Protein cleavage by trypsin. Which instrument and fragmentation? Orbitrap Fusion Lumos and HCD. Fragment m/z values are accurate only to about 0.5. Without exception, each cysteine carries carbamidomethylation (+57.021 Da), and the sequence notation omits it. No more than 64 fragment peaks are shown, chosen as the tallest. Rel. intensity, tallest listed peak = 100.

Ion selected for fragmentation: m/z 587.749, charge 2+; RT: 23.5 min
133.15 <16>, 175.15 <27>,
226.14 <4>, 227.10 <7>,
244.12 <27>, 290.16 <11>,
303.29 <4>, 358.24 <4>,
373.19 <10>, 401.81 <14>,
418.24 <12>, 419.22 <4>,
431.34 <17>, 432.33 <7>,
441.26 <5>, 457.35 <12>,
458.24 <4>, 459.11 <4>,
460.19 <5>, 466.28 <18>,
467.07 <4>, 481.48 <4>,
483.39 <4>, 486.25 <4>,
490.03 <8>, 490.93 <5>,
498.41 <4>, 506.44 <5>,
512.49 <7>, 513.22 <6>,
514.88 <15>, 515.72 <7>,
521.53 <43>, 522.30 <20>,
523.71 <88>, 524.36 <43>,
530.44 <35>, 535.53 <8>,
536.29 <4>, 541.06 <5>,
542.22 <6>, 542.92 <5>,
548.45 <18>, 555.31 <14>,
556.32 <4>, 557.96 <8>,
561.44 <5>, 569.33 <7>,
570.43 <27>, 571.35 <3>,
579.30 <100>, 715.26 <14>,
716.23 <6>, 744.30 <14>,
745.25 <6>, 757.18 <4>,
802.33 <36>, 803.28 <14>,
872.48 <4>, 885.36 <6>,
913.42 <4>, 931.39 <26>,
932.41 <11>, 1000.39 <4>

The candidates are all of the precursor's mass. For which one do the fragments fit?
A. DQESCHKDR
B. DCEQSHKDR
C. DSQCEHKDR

DQESCHKDR, candidate A. Count of matched b and y ions: 17 for A, 8 for B and 10 for C.

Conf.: near certain, 99%
Matched peaks: 175.15 [y1] | 290.16 [y2] | 418.24 [y3] | 555.31 [y4] | 715.26 [y5] | 358.24 [y5++] | 802.33 [y6] | 401.81 [y6++] | 931.39 [y7] | 466.28 [y7++] | 530.44 [y8++] | 244.12 [b2] | 373.19 [b3] | 460.19 [b4] | 757.18 [b6] | 885.36 [b7] | 1000.39 [b8] | 913.42 [y7-H2O] | 457.35 [y7-H2O++] | 226.14 [b2-H2O] | 227.10 [b2-NH3] | 419.22 [y3 13C] | 556.32 [y4 13C] | 716.23 [y5 13C] | 803.28 [y6 13C] | 932.41 [y7 13C]